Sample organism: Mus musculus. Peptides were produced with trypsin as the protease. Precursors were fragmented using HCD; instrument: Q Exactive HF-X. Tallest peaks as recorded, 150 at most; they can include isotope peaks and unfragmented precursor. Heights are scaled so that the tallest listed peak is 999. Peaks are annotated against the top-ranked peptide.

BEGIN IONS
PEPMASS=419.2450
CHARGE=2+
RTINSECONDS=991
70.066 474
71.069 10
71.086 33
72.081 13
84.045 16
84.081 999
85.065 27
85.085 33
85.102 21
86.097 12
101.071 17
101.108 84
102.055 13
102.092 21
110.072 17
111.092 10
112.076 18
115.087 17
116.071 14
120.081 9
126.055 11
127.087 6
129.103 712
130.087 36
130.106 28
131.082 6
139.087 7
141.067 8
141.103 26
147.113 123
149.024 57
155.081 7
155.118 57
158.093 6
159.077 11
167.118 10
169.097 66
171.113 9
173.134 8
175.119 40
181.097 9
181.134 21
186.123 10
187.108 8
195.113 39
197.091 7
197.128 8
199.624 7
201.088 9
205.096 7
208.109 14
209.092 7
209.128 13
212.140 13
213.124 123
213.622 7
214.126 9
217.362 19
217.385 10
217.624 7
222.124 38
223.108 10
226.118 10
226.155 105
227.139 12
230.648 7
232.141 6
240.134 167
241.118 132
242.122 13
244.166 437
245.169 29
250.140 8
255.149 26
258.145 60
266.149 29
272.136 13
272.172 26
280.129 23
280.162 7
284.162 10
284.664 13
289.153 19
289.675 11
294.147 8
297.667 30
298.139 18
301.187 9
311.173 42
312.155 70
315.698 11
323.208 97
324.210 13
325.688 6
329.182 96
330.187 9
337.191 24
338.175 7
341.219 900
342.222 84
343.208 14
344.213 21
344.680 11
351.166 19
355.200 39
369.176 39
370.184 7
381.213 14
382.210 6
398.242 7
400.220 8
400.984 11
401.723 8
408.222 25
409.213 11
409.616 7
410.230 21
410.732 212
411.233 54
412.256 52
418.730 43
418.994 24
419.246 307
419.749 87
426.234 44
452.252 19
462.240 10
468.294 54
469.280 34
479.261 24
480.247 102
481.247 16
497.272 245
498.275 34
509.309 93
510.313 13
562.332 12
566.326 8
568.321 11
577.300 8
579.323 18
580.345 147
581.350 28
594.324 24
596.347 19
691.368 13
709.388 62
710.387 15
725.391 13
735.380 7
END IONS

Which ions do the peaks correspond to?
imm. K-NH3 = 84.08; y3 = 341.22; y1-H2O = 129.10; imm. P = 70.07; y2 = 244.17; prec²⁺ = 419.25; b5 = 497.27; prec-NH3²⁺ = 410.73; b2-H2O = 240.13; y6 = 580.35; b2-NH3 = 241.12; y1 = 147.11; y2-H2O = 226.16; b5-NH3 = 480.25; y3-H2O = 323.21; b3 = 329.18; y5 = 509.31; prec²⁺+i = 419.75; a1 = 101.11; y3+i = 342.22; b3-NH3 = 312.16; int AP = 169.10; y7 = 709.39; b2 = 258.15; prec-NH3²⁺+i = 411.23; y4 = 412.26; b4 = 426.23; b3-H2O = 311.17; y7²⁺ = 355.20; int EAPA = 369.18; int PP = 195.11; y1-NH3 = 130.09; a5 = 469.28; b5+i = 498.28; imm. K-NH3+i = 85.09; b6²⁺ = 297.67; int PAP = 266.15; y2+i = 245.17; y6+i = 581.35; y1-H2O+i = 130.11; int AP-CO = 141.10; b4-H2O = 408.22; b6 = 594.32; b7-H2O²⁺ = 337.19; b5-H2O = 479.26; int EAP-H2O = 280.13; b6-NH3²⁺ = 289.15; int EAP = 298.14; b5-NH3+i = 481.25; imm. E-H2O = 84.05; y7+i = 710.39; y3-H2O+i = 324.21; y5+i = 510.31; imm. E = 102.06; b2-NH3+i = 242.12; y2-NH3 = 227.14; imm. P+i = 71.07; int PP-CO = 167.12; a3 = 301.19; int EA = 201.09; b3+i = 330.19; b6-NH3 = 577.30; a4 = 398.24; b4²⁺ = 213.62

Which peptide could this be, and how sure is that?
KEAPAPPK
Match probability: 0.99

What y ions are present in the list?
y1, y2, y3, y4, y5, y6 and y7.